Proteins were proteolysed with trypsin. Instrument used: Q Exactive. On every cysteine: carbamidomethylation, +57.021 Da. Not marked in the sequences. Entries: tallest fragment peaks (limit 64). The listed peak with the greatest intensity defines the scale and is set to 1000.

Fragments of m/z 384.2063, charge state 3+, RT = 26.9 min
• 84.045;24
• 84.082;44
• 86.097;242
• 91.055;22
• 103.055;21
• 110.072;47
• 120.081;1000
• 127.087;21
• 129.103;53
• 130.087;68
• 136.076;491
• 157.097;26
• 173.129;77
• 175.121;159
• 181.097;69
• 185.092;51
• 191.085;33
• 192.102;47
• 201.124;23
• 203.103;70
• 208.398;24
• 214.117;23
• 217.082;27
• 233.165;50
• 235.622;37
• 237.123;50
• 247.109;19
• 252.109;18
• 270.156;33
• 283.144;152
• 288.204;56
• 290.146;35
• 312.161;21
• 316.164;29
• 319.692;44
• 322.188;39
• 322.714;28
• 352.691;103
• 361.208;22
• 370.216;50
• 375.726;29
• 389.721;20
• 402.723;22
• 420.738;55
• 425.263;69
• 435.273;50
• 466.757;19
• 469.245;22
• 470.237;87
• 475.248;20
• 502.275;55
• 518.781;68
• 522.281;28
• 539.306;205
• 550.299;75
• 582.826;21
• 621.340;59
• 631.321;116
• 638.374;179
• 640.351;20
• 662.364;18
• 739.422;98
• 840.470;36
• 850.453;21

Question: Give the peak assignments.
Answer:
120.081: imm F
136.076: imm Y
86.097: imm L/I
539.306: y4
638.374: y5
175.121: y1
283.144: a2
739.422: y6
173.129: int TV-CO
203.103: int TT
425.263: y3
288.204: y2
420.738: y7(2+)
502.275: y8(2+)
185.092: int TT-H2O
370.216: y6(2+)
110.072: imm H
319.692: y5(2+)
840.470: y7
270.156: y4(2+)
522.281: y4-NH3
201.124: int TV
214.117: int VN
361.208: y6-H2O(2+)
252.109: int NH

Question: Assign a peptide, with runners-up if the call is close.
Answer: FYTTVNHLR
Probability correct: 0.99

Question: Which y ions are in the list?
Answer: y1, y2, y3, y4, y5, y6, y7 and y8.

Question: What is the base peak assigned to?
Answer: m/z 120.081 is due to imm F, that is, the immonium ion of phenylalanine.

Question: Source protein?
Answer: Probable GTP-binding protein EngB (ysxC, A0AA89CL84, Burkholderia cepacia), residues 10 to 18 (shared; other genes: 2).

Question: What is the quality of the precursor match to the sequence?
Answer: The calculated m/z comes out at 384.2050, for an error of +3.5 ppm.